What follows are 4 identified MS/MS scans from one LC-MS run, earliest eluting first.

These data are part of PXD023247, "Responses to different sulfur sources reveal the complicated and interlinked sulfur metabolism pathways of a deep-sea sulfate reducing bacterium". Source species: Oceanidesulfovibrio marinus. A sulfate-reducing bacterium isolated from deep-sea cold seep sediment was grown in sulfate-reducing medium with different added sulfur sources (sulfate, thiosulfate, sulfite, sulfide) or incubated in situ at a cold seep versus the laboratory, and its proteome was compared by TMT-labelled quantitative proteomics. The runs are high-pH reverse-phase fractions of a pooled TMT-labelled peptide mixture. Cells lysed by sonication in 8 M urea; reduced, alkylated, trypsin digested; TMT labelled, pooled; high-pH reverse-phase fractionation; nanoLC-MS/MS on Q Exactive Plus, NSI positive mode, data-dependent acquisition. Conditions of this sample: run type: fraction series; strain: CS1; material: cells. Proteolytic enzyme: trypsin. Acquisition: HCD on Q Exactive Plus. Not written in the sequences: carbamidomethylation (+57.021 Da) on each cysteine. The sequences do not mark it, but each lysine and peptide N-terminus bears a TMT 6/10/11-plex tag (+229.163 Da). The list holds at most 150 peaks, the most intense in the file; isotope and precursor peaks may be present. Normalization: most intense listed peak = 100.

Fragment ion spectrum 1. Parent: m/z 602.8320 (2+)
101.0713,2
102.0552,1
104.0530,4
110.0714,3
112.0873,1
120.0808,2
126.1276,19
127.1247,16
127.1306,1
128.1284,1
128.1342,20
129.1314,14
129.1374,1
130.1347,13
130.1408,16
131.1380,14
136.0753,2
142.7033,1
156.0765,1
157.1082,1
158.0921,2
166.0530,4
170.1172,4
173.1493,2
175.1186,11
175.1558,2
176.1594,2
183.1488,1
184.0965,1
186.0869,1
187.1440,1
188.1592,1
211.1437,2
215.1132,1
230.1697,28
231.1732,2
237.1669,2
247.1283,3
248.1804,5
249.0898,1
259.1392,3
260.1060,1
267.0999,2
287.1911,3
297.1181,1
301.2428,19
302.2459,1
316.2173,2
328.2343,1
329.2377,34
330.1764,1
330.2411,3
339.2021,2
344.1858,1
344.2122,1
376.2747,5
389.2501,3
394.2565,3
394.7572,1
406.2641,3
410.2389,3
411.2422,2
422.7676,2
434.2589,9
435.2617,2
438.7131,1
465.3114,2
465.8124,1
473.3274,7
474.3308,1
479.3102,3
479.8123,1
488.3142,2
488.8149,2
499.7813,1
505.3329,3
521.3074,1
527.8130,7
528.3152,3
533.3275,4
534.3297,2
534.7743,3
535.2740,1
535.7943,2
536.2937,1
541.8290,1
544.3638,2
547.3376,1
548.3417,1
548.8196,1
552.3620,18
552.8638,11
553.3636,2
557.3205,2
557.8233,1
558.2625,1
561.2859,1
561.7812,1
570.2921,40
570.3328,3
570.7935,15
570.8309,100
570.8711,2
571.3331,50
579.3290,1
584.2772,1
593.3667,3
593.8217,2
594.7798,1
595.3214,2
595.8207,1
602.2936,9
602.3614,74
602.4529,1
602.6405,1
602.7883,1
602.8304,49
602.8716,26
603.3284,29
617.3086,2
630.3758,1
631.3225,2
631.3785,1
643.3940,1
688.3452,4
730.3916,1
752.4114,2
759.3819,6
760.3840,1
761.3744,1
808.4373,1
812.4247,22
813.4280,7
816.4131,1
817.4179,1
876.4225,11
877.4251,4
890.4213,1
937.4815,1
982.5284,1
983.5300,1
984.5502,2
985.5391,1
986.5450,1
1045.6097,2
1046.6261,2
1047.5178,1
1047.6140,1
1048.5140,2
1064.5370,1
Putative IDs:
1. VPGGM(ox)ELTR (probable)
PTMs: oxidation on M5 | Source protein: Aspartate--tRNA(Asp/Asn) ligase (aspS, A0A6P1ZJT6)
Annotated peaks: immonium E at 102.06, immonium M at 104.05, immonium R-NH3 at 112.09, tag reporter at 126.13, tag reporter at 127.12, tag reporter at 127.13, tag reporter at 128.13, tag reporter at 128.13, tag reporter at 129.13, tag reporter at 129.14, tag reporter at 130.13, tag reporter at 130.14, tag reporter at 131.14, y1-H2O at 157.11, y1-NH3 at 158.09, y1 at 175.12, intact tag at 230.17, intact tag 13C at 231.17, y2-NH3 at 259.14, a1 at 301.24, a1 13C at 302.25, b1 at 329.24, b1 13C at 330.24, y3 at 389.25, y8²⁺ at 438.71, precursor-CH4SO²⁺ at 570.83, precursor-CH4SO²⁺ 13C at 571.33, precursor-H2O²⁺ at 593.82, precursor²⁺ at 602.83, precursor²⁺ 13C at 603.33, b6-CH4SO at 752.41, y8-CH4SO at 812.42, y8-CH4SO 13C at 813.43, b6 at 816.41, b6 13C at 817.42, y8 at 876.42, y8 13C at 877.43

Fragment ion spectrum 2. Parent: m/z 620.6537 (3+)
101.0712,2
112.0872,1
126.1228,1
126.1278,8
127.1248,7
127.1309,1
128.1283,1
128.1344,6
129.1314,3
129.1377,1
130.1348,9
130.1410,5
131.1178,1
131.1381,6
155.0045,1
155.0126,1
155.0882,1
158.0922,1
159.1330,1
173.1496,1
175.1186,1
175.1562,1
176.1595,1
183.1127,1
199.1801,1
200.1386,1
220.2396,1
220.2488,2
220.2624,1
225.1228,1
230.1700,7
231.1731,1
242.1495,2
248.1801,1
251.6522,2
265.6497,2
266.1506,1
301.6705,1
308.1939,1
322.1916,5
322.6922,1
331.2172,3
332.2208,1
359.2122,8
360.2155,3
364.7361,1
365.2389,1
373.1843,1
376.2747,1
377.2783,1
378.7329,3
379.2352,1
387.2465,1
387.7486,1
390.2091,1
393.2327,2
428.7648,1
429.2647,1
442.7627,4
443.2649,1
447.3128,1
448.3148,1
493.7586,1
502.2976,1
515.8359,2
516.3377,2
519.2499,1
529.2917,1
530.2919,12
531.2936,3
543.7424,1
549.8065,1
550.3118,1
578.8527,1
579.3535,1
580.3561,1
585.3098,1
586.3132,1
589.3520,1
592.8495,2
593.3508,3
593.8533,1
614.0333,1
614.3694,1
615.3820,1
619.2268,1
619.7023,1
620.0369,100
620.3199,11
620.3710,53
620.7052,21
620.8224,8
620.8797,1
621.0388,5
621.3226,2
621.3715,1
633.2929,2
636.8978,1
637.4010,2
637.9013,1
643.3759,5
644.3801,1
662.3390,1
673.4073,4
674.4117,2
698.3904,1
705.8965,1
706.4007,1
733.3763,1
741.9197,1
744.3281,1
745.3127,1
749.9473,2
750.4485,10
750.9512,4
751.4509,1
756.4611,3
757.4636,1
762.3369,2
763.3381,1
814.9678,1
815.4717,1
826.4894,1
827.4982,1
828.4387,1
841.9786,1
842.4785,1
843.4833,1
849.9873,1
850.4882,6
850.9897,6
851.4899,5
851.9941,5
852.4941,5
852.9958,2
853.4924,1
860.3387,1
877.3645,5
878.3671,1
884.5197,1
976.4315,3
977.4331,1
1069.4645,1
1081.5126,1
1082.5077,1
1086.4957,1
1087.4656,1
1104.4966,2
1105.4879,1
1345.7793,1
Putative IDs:
1. YHILQVDENETNR (confident)
PTMs: only the fixed ones | Source protein: Universal stress protein (DQK91_14310, A0A6P1ZG32)
Annotated peaks: immonium Q at 101.07, immonium R-NH3 at 112.09, tag reporter at 126.12, tag reporter at 126.13, tag reporter at 127.12, tag reporter at 127.13, tag reporter at 128.13, tag reporter at 128.13, tag reporter at 129.13, tag reporter at 129.14, tag reporter at 130.13, tag reporter at 130.14, tag reporter at 131.14, y1-NH3 at 158.09, y1 at 175.12, intact tag at 230.17, intact tag 13C at 231.17, b2²⁺ at 265.65, b2²⁺ 13C at 266.15, b3²⁺ at 322.19, b3²⁺ 13C at 322.69, y3-NH3 at 373.18, b4²⁺ at 378.73, b4²⁺ 13C at 379.24, y3 at 390.21, b1 at 393.23, b5²⁺ at 442.76, b5²⁺ 13C at 443.26, a2 at 502.30, y4 at 519.25, b2 at 530.29, b2 13C at 531.29, y9-H2O²⁺ at 543.74, b7²⁺ at 549.81, b7²⁺ 13C at 550.31, a3 at 615.38, y5 at 633.29, b3 at 643.38, b3 13C at 644.38, y6-H2O at 744.33, y6-NH3 at 745.31, b4 at 756.46, b4 13C at 757.46, y6 at 762.34, y6 13C at 763.34, y7-NH3 at 860.34, y7 at 877.36, y7 13C at 878.37, b5 at 884.52, y8 at 976.43, y8 13C at 977.43, y9-NH3 at 1087.47, y9 at 1104.50

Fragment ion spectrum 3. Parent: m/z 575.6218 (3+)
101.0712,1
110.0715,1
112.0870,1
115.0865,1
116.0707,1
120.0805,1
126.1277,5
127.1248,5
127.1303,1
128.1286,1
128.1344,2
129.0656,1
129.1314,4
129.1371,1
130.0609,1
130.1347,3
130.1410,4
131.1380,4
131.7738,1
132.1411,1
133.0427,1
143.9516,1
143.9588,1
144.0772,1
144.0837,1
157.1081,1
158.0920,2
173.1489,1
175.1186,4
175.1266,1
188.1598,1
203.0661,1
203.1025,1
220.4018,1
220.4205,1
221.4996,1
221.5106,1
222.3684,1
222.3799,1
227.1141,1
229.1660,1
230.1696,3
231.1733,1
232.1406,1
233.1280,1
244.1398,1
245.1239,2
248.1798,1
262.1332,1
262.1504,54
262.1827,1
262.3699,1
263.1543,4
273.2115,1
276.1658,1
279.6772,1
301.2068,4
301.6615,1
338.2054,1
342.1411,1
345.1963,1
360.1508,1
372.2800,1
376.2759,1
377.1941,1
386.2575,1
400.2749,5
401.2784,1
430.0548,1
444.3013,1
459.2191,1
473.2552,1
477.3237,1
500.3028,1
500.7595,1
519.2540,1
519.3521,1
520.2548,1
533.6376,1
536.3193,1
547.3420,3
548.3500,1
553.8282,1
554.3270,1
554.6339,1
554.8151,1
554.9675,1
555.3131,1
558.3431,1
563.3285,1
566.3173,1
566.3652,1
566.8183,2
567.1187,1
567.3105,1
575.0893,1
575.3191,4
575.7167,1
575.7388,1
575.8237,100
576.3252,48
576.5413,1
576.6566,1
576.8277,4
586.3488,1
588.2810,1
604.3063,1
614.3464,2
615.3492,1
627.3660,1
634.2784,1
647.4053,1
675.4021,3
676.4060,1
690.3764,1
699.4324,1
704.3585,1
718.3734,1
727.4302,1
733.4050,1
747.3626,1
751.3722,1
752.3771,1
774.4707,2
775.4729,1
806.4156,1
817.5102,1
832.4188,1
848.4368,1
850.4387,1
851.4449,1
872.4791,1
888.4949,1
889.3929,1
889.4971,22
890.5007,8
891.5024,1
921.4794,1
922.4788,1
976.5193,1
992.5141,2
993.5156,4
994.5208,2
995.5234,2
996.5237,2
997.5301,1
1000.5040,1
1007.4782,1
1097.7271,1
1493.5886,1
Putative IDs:
1. TLNCPYIDNETR (probable)
PTMs: only the fixed ones
Annotated peaks: immonium R-NH3 at 112.09, tag reporter at 126.13, tag reporter at 127.12, tag reporter at 127.13, tag reporter at 128.13, tag reporter at 128.13, tag reporter at 129.13, tag reporter at 129.14, tag reporter at 130.13, tag reporter at 130.14, tag reporter at 131.14, tag reporter 13C at 132.14, immonium C(cam) at 133.04, y1-H2O at 157.11, y1-NH3 at 158.09, y1 at 175.12, intact tag at 230.17, intact tag 13C at 231.17, y2 at 276.17, b2 at 444.30, y4 at 519.25, y4 13C at 520.25, b3 at 558.34, y5 at 634.28, a4 at 690.38, b4 at 718.37, y6 at 747.36, y8 at 1007.48
Likely co-fragmented peptide: GVNNLPAQESEALR, charge 3, m/z 576.32; its peaks: b2 at 386.26, b3 at 500.30, b4 at 614.35, y6 at 704.36, b5 at 727.43, y7 at 832.42, y9 at 1000.50

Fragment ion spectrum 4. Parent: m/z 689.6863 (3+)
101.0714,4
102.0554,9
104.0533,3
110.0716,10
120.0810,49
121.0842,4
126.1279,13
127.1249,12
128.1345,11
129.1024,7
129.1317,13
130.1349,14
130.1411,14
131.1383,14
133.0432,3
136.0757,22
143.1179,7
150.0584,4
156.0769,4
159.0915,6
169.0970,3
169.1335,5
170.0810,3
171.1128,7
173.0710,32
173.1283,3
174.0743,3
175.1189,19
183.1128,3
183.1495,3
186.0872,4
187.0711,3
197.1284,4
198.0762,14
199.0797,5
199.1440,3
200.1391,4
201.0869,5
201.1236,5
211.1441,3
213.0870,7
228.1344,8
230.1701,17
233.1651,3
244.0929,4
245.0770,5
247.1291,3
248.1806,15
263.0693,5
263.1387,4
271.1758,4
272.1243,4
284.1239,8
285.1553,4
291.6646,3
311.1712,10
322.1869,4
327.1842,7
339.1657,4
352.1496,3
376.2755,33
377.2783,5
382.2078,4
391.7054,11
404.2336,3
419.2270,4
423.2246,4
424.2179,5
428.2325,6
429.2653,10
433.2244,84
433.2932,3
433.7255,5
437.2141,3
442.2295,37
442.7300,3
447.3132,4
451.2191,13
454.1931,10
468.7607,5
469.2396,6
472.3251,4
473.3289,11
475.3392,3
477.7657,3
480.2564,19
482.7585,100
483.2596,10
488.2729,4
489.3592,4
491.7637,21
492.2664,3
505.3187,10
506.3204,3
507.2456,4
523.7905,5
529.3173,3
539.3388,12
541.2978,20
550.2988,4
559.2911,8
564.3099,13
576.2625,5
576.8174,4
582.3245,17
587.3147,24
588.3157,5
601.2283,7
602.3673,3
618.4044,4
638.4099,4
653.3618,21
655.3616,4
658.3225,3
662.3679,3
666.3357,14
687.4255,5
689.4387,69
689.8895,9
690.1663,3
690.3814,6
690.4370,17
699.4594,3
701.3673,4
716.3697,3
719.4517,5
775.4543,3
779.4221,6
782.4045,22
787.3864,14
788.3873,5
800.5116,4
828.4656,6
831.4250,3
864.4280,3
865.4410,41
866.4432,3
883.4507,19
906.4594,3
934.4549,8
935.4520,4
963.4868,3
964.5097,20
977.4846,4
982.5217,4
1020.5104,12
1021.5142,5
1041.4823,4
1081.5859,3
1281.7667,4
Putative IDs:
1. AEEPMFIGGEQVLFDR (probable)
PTMs: only the fixed ones | Source protein: NAD(P)-dependent oxidoreductase (DQK91_14375, A0A6P1ZEQ8)
Annotated peaks: immonium Q at 101.07, immonium E at 102.06, immonium M at 104.05, immonium F at 120.08, immonium F 13C at 121.08, tag reporter at 126.13, tag reporter at 127.12, tag reporter at 128.13, tag reporter at 129.13, tag reporter at 130.13, tag reporter at 130.14, tag reporter at 131.14, y1 at 175.12, intact tag at 230.17, y3 at 437.21, y4 at 550.30, b3 at 559.29, b5 at 787.39, b5 13C at 788.39, a6 at 906.46, b6 at 934.45, b6 13C at 935.45, y8 at 963.49, y9 at 1020.51, y9 13C at 1021.51